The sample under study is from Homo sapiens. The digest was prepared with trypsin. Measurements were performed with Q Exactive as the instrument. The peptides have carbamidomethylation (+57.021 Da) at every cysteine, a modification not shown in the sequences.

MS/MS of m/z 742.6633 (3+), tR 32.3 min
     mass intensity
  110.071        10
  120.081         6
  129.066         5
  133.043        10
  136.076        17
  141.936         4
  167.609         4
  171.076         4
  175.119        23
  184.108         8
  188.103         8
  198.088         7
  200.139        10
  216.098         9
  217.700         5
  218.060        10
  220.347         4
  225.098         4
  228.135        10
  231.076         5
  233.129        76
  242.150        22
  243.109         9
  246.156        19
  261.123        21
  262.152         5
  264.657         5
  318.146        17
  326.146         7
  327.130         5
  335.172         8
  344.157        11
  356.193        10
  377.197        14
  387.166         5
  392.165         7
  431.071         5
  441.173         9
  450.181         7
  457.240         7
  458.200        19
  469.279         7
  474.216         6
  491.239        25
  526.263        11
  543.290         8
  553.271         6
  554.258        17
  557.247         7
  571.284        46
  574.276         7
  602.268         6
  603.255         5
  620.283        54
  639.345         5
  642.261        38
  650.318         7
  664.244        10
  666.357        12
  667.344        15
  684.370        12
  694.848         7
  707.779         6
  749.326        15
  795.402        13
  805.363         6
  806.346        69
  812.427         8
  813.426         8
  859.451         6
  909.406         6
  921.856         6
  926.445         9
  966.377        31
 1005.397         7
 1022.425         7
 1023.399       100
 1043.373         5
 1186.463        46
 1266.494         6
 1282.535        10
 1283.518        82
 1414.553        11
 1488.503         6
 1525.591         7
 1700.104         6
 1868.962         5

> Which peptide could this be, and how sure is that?
NTQNLLQMPYGCGEQ[Deamidated]NMAR
How sure: probable
Runners-up: NTQNLLQMPYGCGEQN[Deamidated]MAR (unlikely)
Too few site-determining ions to place the modification firmly.

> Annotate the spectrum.
133.043	immonium C(cam)
136.076	immonium Y
175.119	y1
188.103	a2
198.088	b2-H2O
200.139	internal NL-CO
216.098	b2
218.060	internal GC
228.135	internal NL
233.129	internal PY-CO
242.150	internal LQ
243.109	internal QN
246.156	y2
261.123	internal PY
318.146	internal PYG
326.146	b3-H2O
327.130	b3-NH3
344.157	b3
356.193	internal QNL
377.197	y3
392.165	internal MPY
441.173	b4-NH3
457.240	internal TQNL
458.200	b4
469.279	internal QNLL
474.216	y4-NH3
491.239	y4
543.290	a5
553.271	b5-H2O
554.258	b5-NH3
571.284	b5
603.255	y5-NH3
620.283	y5
642.261	y11^2+
664.244	internal PYGCGE
666.357	b6-H2O
667.344	b6-NH3
684.370	b6
707.779	y12^2+
749.326	y6
795.402	b7-NH3
806.346	y7
812.427	b7
813.426	b7 isotope
926.445	b8-NH3
966.377	y8
1005.397	y9-H2O
1023.399	y9
1186.463	y10
1266.494	y11-NH3
1283.518	y11
1414.553	y12
1525.591	y13-NH3